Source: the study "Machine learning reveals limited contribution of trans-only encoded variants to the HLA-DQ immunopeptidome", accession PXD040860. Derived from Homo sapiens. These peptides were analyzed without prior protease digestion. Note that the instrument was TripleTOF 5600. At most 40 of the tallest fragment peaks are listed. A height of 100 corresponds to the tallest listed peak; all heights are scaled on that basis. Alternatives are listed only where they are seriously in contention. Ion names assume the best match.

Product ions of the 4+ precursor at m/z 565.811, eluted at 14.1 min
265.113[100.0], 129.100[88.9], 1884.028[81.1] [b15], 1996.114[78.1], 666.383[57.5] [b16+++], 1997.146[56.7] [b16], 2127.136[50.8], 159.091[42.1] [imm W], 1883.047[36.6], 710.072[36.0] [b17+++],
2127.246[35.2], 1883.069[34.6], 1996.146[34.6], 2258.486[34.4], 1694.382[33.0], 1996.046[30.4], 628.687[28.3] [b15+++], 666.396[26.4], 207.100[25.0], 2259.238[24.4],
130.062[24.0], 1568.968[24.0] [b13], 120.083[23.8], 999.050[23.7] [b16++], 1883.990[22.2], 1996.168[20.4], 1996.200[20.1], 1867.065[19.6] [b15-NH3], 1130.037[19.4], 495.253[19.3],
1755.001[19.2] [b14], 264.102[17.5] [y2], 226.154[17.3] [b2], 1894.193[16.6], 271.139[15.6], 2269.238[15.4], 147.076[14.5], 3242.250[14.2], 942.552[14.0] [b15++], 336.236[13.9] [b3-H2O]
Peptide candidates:
1) KPKTKKVEKTVWDWELMN: 0.90
Calculated monoisotopic mass: 2259.2086 Da
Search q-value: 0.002
Source protein: Endoplasmin (HSP90B1, P14625)
Residues: 320-337
Organism: Homo sapiens
Observed mass: 2259.215 Da
Order taken from the database: K1-P2, K3-D13